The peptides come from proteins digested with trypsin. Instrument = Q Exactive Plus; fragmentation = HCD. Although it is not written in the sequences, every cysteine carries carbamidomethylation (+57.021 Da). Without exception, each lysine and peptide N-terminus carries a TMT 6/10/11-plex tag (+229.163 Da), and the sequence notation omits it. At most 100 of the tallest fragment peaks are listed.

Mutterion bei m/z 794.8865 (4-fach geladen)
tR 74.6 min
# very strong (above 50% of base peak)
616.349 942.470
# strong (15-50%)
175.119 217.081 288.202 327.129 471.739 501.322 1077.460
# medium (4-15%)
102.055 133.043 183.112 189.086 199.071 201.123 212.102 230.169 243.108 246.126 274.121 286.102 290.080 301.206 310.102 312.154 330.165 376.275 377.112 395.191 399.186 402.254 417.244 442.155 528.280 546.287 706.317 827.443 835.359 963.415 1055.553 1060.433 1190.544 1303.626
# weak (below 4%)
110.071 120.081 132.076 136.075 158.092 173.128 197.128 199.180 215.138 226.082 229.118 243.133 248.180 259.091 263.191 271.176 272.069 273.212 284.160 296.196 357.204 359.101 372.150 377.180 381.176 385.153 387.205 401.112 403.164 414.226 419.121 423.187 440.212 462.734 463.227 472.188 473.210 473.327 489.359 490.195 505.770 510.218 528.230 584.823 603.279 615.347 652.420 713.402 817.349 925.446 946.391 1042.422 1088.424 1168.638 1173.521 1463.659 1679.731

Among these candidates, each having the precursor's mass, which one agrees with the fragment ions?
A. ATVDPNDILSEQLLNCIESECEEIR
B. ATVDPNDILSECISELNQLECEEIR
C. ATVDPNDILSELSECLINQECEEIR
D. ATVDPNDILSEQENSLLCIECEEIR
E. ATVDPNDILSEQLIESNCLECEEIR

C fits best.

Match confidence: very strong, 99%
Assigned peaks: 102.055 is imm E | 133.043 is imm C(cam) | 158.092 is y1-NH3 | 173.128 is TV-CO internal | 175.119 is y1 | 183.112 is TV-H2O internal | 189.086 is SE-CO internal | 199.071 is SE-H2O internal | 201.123 is TV internal | 212.102 is PN internal | 215.138 is EL-CO internal | 217.081 is SE internal | 229.118 is DI internal | 230.169 is cleaved tag | 243.108 is NQ internal | 243.133 is EL internal | 246.126 is CL-CO internal | 259.091 is EE internal | 271.176 is y2-NH3 | 272.069 is EC-H2O internal | 273.212 is a1 | 274.121 is CL internal | 288.202 is y2 | 290.080 is EC internal | 301.206 is b1 | 312.154 is VDP internal | 327.129 is DPN internal | 330.165 is LSE internal | 359.101 is SEC-H2O internal | 372.150 is NQE internal | 377.112 is SEC internal | 385.153 is ECL-H2O internal | 387.205 is CLI internal | 401.112 is ECE-H2O internal | 402.254 is b2 | 403.164 is ECL internal | 417.244 is y3 | 419.121 is ECE internal | 440.212 is PNDI internal | 442.155 is DPND internal | 473.210 is y7-H2O 2+ | 473.327 is a3 | 490.195 is LSEC internal | 501.322 is b3 | 528.280 is y4-H2O | 546.287 is y4 | 616.349 is b4 | 706.317 is y5 | 713.402 is b5 | 817.349 is y6-H2O | 827.443 is b6 | 835.359 is y6 | 925.446 is b7-NH3 | 942.470 is b7 | 946.391 is y7-NH3 | 963.415 is y7 | 1055.553 is b8 | 1060.433 is y8-NH3 | 1077.460 is y8 | 1168.638 is b9 | 1173.521 is y9-NH3 | 1190.544 is y9 | 1303.626 is y10 | 1463.659 is y11 | 1679.731 is y13